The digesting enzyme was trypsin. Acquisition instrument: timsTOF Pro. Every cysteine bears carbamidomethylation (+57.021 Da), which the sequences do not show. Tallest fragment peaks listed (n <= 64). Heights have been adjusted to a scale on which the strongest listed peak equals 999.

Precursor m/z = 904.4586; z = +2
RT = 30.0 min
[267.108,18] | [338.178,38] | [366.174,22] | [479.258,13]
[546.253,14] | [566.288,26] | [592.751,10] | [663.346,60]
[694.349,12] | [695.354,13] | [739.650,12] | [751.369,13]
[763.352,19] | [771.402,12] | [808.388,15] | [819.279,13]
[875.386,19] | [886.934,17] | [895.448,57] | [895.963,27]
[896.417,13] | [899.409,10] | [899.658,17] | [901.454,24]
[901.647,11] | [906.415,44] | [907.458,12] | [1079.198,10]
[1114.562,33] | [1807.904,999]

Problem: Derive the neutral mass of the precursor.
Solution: (m/z − 1.00728) × 2 = 1806.903 Da.

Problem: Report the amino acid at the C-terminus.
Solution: Arginine, written R.

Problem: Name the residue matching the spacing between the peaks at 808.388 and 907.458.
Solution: The gap is 99.070, which matches valine (V), residue mass 99.068.

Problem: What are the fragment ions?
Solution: b2 267.11, y2 338.18, b3 366.17, b4 479.26, b5 566.29, y5 663.35, b6 694.35, b7 751.37, y14(2+) 771.40, b8 808.39, p-18(2+) 895.45, y7 901.45, b9 907.46, y10 1114.56, p 1807.90

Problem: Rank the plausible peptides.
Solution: HEVISQGGVTHPIDYR 0.99

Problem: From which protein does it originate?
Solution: Synaptic vesicle membrane protein VAT-1 homolog (vat1, A0A6P6JXC7, Carassius auratus), residues 247 to 262; the same sequence is also encoded elsewhere (other genes: 7).